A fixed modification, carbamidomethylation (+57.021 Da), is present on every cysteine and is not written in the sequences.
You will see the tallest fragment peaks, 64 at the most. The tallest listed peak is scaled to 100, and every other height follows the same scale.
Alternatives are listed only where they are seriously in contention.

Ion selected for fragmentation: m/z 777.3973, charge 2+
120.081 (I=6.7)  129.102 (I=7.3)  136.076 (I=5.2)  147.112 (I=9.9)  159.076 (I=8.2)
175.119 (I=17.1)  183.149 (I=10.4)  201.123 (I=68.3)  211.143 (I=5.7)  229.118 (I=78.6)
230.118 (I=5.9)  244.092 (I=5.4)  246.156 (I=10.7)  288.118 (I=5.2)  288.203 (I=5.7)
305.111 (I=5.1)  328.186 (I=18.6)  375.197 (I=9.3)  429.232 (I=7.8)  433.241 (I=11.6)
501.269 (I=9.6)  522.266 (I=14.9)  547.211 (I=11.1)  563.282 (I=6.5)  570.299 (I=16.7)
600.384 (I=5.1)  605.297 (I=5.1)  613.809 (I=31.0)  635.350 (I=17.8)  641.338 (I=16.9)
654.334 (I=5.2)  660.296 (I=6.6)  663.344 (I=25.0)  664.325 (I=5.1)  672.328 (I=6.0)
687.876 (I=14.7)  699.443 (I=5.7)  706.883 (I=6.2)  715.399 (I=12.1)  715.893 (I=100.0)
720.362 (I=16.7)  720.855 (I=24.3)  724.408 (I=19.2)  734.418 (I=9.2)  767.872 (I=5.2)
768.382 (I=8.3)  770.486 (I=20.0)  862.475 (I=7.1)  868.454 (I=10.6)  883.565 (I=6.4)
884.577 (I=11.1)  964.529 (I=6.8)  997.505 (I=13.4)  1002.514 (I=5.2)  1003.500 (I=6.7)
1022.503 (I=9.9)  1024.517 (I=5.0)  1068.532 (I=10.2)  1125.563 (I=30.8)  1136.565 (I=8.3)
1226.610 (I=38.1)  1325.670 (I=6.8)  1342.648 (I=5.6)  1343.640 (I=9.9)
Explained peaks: y1-H2O (129.10), y1 (147.11), internal-TG (159.08), a2 (201.12), b2 (229.12), internal-EN (244.09), b3 (328.19), b4 (429.23), y4 (433.24), y11^2 (563.28), y5 (570.30), y12-NH3^2 (605.30), y12^2 (613.81), y6 (641.34), y13-H2O^2 (654.33), y13^2 (663.34), y8 (868.45), y9 (997.51), y10 (1068.53), y11 (1125.56), y12 (1226.61), y13 (1325.67)
ID: DIVTGAENLAHNTAK (confidence 99%)
Formula: C65H108N20O24
Precursor mass error: -2.9 ppm
Explained intensity: 47%
Bond coverage: 10 of 14
From protein: Uncharacterized protein (PSYICH_LOCUS7382, A0A9P0GE83)
Observed mass: 1552.780 Da
Stretches of unproven order: D1-I2, N8-L9, N12-A14

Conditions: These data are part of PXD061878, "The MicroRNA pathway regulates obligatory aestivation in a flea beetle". The sample derives from Psylliodes chrysocephalus. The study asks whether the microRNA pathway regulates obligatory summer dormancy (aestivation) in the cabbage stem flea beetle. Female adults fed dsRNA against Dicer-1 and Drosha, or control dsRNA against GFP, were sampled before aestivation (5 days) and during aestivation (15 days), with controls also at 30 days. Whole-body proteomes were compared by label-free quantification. Experimental condition: material: whole body, adult females (pool of 4). Digest: trypsin. Instrument: Q Exactive, HCD.